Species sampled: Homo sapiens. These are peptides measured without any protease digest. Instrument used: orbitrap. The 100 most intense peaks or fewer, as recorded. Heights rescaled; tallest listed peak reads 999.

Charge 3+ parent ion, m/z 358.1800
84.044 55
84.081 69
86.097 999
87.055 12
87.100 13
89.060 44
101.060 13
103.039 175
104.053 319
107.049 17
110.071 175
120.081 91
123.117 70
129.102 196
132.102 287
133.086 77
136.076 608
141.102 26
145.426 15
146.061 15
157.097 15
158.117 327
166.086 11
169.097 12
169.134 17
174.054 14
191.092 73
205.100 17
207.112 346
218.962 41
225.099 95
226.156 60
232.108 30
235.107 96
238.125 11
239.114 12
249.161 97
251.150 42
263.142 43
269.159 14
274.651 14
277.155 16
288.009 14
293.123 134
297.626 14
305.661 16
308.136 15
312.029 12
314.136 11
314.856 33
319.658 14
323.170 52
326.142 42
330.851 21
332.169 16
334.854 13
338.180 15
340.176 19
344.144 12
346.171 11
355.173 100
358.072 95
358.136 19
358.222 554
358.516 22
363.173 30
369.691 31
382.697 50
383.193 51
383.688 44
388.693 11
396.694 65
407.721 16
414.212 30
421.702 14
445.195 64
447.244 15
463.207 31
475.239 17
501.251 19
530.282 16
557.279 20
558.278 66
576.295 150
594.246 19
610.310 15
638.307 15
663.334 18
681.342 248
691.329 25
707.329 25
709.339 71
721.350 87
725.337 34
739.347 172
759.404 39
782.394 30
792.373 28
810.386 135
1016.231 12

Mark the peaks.
132.102 y1 +I; 263.142 y2 +M; 501.251 y4 +HT; 725.337 y6 +HS; 363.173 y6^2; 235.107 b2 +AY; 709.339 b6; 355.173 b6^2; 810.386 b7 +T; 707.329 y6-H2O; 691.329 b6-H2O; 346.171 b6-H2O^2; 792.373 b7-H2O; 396.694 b7-H2O^2; 207.112 a2; 681.342 a6; 782.394 a7; 225.099 int HS; 239.114 int HT; 249.161 int YL-CO; 251.150 int LH; 277.155 int YL; 308.136 int SHT-H2O; 326.142 int SHT; 338.180 int LHS; 414.212 int YLH; 463.207 int HSHT; 475.239 int LHSH; 86.097 immonium L/I; 104.053 immonium M; 110.071 immonium H; 136.076 immonium Y; 87.100 immonium L/I+i

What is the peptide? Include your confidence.
AYLHSHTMI [very strong, 99%]

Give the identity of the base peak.
m/z 86.097 is due to immonium L/I, that is, the immonium ion of leucine or isoleucine.

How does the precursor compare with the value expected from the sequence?
The computed m/z is 358.1797; the error is therefore +0.9 ppm.

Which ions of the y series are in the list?
y1, y2, y4 and y6.